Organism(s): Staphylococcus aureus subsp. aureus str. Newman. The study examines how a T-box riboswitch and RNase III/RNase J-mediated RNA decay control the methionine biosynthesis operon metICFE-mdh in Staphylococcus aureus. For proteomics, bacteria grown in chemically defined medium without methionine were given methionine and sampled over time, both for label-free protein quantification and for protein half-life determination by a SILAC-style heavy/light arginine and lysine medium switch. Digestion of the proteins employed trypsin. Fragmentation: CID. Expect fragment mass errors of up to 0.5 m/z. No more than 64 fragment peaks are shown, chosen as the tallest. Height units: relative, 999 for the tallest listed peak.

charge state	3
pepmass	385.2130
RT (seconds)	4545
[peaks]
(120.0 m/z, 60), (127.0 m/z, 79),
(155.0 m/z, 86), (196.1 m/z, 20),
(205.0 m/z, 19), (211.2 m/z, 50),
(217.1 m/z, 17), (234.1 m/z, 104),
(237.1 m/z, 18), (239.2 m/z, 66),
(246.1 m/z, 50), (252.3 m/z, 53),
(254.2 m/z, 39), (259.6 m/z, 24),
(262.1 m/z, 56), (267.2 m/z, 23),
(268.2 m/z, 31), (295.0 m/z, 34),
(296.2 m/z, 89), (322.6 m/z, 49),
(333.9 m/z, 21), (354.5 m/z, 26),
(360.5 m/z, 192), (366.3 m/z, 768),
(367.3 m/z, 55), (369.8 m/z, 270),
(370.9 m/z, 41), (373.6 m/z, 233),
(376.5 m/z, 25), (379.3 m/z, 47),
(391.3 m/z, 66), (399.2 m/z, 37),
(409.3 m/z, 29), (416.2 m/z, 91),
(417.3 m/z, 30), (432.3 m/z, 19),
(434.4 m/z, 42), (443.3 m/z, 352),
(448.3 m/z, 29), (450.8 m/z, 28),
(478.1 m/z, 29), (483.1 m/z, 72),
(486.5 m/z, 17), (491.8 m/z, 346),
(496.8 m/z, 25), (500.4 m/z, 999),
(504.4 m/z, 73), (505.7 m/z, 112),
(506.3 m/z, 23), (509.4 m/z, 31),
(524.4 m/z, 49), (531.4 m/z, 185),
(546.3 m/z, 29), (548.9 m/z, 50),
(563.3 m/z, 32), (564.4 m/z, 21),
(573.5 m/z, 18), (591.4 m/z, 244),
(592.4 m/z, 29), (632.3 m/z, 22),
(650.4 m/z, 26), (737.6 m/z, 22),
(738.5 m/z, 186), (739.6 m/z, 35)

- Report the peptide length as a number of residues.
  10 residues long.

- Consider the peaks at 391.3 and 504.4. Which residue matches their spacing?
  The peaks are 113.1 apart, matching leucine or isoleucine (L/I) with residue mass 113.1.

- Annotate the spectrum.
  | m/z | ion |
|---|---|
| 120.0 | imm F |
| 155.0 | b2 or y1 |
| 254.2 | y2 |
| 296.2 | y5 2+ or y7 3+ |
| 366.3 | y9 3+ |
| 369.8 | y6 2+ |
| 391.3 | y3 |
| 399.2 | b4-NH3 |
| 416.2 | b4 |
| 417.3 | b4 iso1 |
| 443.3 | y7 2+ |
| 450.8 | b8 2+ |
| 500.4 | y8 2+ or b9 2+ |
| 504.4 | y4 |
| 548.9 | y9 2+ |
| 563.3 | b5 |
| 591.4 | y5 |
| 592.4 | y5 iso1 |
| 650.4 | b6 |
| 738.5 | y6 |
| 739.6 | y6 iso1 |

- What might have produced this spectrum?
  GPNFFSLHVK(+8)
Conf.: secure, 99%
Alternative assignments: -

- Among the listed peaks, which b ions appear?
  b4, b5, b6 and b8.